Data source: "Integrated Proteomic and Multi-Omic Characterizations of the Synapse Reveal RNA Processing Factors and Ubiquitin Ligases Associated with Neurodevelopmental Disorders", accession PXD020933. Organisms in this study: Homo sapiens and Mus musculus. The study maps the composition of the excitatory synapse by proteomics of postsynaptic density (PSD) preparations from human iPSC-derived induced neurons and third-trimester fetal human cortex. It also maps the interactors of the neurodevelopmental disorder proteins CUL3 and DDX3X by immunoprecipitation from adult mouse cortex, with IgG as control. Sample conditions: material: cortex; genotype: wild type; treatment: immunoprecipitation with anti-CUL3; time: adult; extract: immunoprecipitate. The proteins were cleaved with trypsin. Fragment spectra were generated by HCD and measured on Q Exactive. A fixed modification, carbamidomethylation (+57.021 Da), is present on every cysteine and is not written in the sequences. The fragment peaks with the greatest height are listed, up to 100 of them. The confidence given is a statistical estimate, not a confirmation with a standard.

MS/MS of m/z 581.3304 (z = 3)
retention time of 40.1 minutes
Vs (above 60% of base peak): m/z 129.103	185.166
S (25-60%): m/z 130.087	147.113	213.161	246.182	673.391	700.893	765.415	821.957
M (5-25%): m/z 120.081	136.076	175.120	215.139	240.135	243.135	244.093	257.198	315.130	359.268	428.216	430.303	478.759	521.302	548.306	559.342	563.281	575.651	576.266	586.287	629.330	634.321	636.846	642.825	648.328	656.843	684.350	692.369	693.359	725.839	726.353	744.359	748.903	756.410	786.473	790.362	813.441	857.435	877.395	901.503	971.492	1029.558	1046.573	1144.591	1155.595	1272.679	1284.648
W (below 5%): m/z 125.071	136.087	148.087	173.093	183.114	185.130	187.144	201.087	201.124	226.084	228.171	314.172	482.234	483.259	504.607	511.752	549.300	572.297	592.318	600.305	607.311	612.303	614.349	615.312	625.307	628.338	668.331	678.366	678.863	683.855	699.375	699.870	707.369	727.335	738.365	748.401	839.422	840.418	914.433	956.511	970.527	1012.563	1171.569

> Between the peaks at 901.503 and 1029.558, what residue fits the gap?
The distance between the peaks is 128.055, which fits the residue mass of glutamine (Q), 128.059.

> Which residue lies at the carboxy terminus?
Residue: lysine (K).

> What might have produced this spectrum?
VLEKKDQDLNEALVK
Confidence: 0.99

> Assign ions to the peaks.
129.103 = y1-H2O; 130.087 = y1-NH3; 147.113 = y1; 173.093 = internal-EA-CO; 185.130 = internal-AL; 185.166 = a2; 201.087 = internal-EA; 213.161 = b2; 215.139 = internal-LE-CO; 228.171 = y2-H2O; 243.135 = internal-LE; 244.093 = internal-DQ; 246.182 = y2; 257.198 = internal-KK; 314.172 = internal-EAL; 315.130 = internal-NEA; 359.268 = y3; 428.216 = internal-LNEA; 430.303 = y4; 478.759 = b8++; 548.306 = y14+++; 559.342 = y5; 575.651 = precursor-NH3+++; 592.318 = b10++; 628.338 = y11-NH3++; 636.846 = y11++; 648.328 = b11-NH3++; 656.843 = b11++; 673.391 = y6; 683.855 = b12-NH3++; 692.369 = b12++; 700.893 = y12++; 748.903 = b13++; 756.410 = y13-H2O++; 765.415 = y13++; 786.473 = y7; 813.441 = y14-NH3++; 821.957 = y14++; 901.503 = y8; 956.511 = b8; 1029.558 = y9; 1144.591 = y10; 1272.679 = y11